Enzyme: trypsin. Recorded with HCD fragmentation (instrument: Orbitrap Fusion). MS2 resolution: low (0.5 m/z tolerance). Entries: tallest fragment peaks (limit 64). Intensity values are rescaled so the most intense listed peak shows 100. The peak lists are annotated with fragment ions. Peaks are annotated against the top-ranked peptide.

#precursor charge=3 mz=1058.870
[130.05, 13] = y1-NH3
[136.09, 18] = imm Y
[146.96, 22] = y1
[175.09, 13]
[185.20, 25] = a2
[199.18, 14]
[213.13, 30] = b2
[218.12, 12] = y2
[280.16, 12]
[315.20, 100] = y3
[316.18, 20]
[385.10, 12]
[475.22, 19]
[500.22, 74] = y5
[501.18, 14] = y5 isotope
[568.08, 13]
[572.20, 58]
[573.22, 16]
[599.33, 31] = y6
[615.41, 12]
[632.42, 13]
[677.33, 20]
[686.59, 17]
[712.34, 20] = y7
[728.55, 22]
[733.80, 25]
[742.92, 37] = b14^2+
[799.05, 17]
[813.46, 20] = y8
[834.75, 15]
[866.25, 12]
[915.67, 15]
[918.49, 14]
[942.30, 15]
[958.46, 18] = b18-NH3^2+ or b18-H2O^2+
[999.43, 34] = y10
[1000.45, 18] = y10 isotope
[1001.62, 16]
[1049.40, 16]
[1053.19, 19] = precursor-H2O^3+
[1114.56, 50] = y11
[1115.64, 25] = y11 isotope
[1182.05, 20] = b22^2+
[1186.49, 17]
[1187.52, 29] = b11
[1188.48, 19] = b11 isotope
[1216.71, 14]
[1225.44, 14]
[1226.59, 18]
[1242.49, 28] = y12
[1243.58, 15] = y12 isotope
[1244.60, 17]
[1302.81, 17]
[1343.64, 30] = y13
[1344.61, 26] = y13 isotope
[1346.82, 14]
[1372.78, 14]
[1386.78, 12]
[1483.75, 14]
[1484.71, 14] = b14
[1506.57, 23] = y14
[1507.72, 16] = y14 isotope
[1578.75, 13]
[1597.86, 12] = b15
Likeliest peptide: VLEN[+0.9840]AEGDRTTPSIIAYTQDGETLVGQPAK
Confidence: possible, 50%
Could also be: VLENAEGDRTTPSIIAYTQDGETLVGQPAK isolated at M+1 [unlikely, 25%]; VLENAEGDRTTPSIIAYTQ[+0.9840]DGETLVGQPAK [unlikely, 5%]; VLENAEGDR[+0.9840]TTPSIIAYTQDGETLVGQPAK [unlikely, 5%]
Measured neutral mass: 3173.588 Da